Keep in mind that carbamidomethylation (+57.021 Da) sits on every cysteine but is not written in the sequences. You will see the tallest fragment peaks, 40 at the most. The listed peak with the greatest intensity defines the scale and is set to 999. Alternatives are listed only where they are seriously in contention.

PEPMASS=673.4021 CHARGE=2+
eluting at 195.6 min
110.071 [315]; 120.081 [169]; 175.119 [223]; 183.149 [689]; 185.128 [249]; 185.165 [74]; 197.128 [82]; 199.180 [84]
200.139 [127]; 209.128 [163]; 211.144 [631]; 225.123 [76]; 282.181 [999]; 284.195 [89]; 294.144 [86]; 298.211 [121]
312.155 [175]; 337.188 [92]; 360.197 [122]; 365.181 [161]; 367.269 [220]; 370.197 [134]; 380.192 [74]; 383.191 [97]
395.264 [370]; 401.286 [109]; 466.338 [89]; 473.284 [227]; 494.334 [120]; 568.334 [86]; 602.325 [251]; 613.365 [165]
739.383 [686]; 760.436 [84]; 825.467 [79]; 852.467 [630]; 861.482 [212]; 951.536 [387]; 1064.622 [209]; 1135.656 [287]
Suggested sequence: PLALVLHELGAGR (almost certain)
Modifications: none; Molecular formula: C61H104N18O16; Calculated mass: 1344.7878 Da; Error: +1.4 ppm; Backbone bonds with an ion: 9 of 12; Protein match: Thymidine phosphorylase (TYMP, P19971); Residues: 396-408; Organism: Homo sapiens; Precursor neutral mass: 1344.790 Da
Peak assignments:
imm H: 110.071
y1: 175.119
a2: 183.149
internal LA: 185.128
b2: 211.144
b3: 282.181
internal ALV: 284.195
internal LAL: 298.211
y4: 360.197
a4: 367.269
y7++: 370.197
internal LHE: 380.192
b4: 395.264
a5: 466.338
y5: 473.284
b5: 494.334
y11++: 568.334
y6: 602.325
y7: 739.383
y8: 852.467
y9: 951.536
y10: 1064.622
y11: 1135.656

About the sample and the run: This one is from Homo sapiens. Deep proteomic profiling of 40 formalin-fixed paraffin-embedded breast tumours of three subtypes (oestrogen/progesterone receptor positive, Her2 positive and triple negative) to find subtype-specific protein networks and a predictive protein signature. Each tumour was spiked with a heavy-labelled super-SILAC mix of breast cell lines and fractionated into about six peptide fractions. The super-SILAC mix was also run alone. The sample: material: breast tumour tissue (FFPE) spiked with super-SILAC mix. Fragmentation used: HCD.